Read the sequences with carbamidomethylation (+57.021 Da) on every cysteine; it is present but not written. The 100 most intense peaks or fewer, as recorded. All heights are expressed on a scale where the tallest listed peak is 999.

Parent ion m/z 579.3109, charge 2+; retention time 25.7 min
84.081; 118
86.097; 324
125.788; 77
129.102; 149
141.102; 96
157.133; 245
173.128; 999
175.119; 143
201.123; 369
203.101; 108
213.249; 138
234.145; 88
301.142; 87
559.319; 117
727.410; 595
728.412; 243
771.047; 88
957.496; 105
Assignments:
m/z 173.128: a2
m/z 175.119: y1
m/z 201.123: b2
m/z 559.319: y5
m/z 727.410: y7
m/z 728.412: y7 isotope
m/z 957.496: y9
ID: TVTEPAPTSVR
Probability: 0.90
Calculated mass: 1156.6088 Da; Precursor error: -1.3 ppm; Share of listed intensity explained: 63%; Cleavages seen: 4 of 10; Residues whose order the peaks leave open: T1-V2, T3-E4, P5-A6, P7-V10

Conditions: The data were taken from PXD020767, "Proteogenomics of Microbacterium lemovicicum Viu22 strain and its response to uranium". Sample origin: Microbacterium sp. LEw-1055. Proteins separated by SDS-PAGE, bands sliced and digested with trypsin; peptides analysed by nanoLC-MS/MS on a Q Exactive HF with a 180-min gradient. Experimental condition: strain: Viu22. The proteins were cleaved with trypsin. The experiment used Q Exactive HF as its mass spectrometer.